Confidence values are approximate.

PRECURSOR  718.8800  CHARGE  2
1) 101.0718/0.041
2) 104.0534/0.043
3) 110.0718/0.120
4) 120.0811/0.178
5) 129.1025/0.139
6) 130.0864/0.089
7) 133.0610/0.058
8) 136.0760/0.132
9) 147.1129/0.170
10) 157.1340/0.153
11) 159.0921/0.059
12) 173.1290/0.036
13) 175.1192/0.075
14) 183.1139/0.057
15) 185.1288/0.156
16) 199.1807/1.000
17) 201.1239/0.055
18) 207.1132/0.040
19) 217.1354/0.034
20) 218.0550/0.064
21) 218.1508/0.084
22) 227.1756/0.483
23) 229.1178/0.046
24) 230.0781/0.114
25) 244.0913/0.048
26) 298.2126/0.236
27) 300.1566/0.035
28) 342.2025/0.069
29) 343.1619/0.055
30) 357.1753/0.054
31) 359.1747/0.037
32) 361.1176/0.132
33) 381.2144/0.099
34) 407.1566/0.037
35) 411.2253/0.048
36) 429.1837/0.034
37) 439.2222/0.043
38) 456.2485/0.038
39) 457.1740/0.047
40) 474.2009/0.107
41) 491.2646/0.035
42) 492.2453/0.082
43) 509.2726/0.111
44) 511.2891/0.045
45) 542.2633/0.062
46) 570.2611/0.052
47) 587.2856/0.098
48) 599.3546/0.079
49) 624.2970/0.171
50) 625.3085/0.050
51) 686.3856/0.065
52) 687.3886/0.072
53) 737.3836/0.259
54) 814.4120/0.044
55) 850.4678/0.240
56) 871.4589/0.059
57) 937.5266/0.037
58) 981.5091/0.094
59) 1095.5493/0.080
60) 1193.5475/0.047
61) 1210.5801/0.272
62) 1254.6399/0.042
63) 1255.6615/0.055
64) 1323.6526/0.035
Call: LIDNMLLDQYAK
Certainty: 0.99
Runners-up: none close
Modifications: none | Chemical formula: C64H105N15O20S | Calculated monoisotopic mass: 1435.7381 Da | Share of listed intensity explained: 70% | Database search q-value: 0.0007 | Cleavage: one end was not made by the enzyme | Stretches of unproven order: none
Assignments:
ion	m/z
y1	147.1129
y2	218.1508
y3	381.2144
y4	509.2726
y5	624.2970
y6	737.3836
y7	850.4678
y8	981.5091
y9	1095.5493
y10	1210.5801
y11	1323.6526
b2	227.1756
b3	342.2025
b4	456.2485
b5	587.2856
y1-H2O	129.1025
y1-NH3	130.0864
y2-NH3	201.1239
y4-H2O	491.2646
y4-NH3	492.2453
y10-NH3	1193.5475
b4-NH3	439.2222
b5-NH3	570.2611
a2	199.1807
ID internal	229.1178
DN internal	230.0781
DQ internal	244.0913
IDN internal	343.1619
LDQ internal	357.1753
NML internal	359.1747
DNM internal	361.1176
DQY internal	407.1566
IDNM internal	474.2009
Q immonium	101.0718
M immonium	104.0534
Y immonium	136.0760

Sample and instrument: For digestion, trypsin was used. MS used: Q Exactive.